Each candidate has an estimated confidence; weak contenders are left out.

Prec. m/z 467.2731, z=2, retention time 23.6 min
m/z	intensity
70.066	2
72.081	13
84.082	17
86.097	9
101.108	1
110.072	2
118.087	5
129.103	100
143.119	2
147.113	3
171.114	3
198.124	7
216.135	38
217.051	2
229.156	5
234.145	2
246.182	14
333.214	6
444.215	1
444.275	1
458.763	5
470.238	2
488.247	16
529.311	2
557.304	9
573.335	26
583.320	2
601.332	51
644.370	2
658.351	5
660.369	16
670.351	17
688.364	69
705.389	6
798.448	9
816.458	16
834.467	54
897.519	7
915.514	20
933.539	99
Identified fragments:
72.08,immonium V
84.08,immonium K-NH3
86.10,immonium L/I
101.11,immonium K
118.09,y1
229.16,y2-NH3
246.18,y2
333.21,y3
458.76,parent-NH3++
470.24,b4-H2O
488.25,b4
573.34,a5
583.32,b5-H2O
601.33,b5
660.37,a6
670.35,b6-H2O
688.36,b6
798.45,b7-H2O
816.46,b7
933.54,parent
Putative IDs:
1. RETTISKV - 99%
Modifications: none
Calculated mass: 932.5291 Da
Precursor mass error: +2.7 ppm
Explained intensity: 60%
Backbone bonds with an ion: 4 of 7
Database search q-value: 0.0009
Protein's organism: Homo sapiens
Observed mass: 932.532 Da
Stretches of unproven order: R1-T4

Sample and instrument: The sample comes from Homo sapiens. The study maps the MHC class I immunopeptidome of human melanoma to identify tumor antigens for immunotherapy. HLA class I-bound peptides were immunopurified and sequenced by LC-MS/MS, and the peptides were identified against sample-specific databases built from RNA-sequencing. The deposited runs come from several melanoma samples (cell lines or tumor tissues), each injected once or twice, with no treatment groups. Sample conditions: extract: MHC class I immunoprecipitated peptides. The workflow contained no protease digestion step. Data were collected on orbitrap.